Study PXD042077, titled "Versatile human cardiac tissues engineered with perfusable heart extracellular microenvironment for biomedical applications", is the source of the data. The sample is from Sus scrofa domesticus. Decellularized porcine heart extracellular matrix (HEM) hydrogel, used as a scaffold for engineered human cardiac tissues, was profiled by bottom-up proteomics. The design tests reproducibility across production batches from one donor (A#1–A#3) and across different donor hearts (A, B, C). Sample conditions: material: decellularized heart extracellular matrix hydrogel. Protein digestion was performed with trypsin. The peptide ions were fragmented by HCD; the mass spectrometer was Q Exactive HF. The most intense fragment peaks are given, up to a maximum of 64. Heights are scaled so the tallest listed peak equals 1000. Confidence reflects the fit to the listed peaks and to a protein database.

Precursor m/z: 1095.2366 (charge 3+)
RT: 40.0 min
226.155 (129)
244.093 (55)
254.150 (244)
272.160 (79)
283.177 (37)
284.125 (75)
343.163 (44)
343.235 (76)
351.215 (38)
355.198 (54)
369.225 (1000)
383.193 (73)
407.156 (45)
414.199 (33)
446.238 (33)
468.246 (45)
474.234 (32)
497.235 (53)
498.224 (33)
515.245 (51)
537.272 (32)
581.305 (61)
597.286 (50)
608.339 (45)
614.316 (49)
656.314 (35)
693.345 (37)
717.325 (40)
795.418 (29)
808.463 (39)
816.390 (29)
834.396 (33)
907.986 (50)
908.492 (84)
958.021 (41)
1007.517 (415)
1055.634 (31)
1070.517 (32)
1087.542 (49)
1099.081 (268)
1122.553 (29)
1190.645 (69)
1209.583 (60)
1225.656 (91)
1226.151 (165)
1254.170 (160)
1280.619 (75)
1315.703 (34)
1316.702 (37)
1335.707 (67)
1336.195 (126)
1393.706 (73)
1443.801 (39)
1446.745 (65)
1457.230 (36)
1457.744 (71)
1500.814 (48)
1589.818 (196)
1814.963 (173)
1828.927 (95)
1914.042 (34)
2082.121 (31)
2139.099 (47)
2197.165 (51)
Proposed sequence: VTAVNEYGPGVPADVPKPVLASDPLSEPDPPR
Match probability: 99%
PTMs: none | Monoisotopic mass: 3282.6772 Da | Precursor mass error: +3.3 ppm | Share of listed intensity explained: 79% | Cleavages seen: 16 of 31 | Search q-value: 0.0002 | Order taken from the database: V1-A3, N5-E6, P9-V11, P12-D14, P16-K17, P18-V19, P24-E27, P28-D29, P30-R32
Assigned peaks: internal PK = 226.155, internal NE = 244.093, b3-H2O = 254.150, b3 = 272.160, internal PAD = 284.125, internal VNE = 343.163, y3-H2O = 351.215, y3 = 369.225, internal VPAD = 383.193, internal NEY = 407.156, internal AVNE = 414.199, b5-NH3 = 468.246, internal PGVPAD = 537.272, y5 = 581.305, b6-NH3 = 597.286, internal PADVPK = 608.339, b6 = 614.316, y15++ = 795.418, b8-H2O = 816.390, b8 = 834.396, y17++ = 907.986, y17++ M+1 = 908.492, y9 = 1007.517, b11-NH3 = 1070.517, b11 = 1087.542, y21++ = 1099.081, y10 = 1122.553, y11 = 1209.583, y24++ = 1225.656, y24++ M+1 = 1226.151, y25++ = 1254.170, y12 = 1280.619, y26++ = 1335.707, y13 = 1393.706, y28++ = 1457.230, y28++ M+1 = 1457.744, y15 = 1589.818, y17 = 1814.963, y18 = 1914.042, y20-H2O = 2082.121, y21 = 2197.165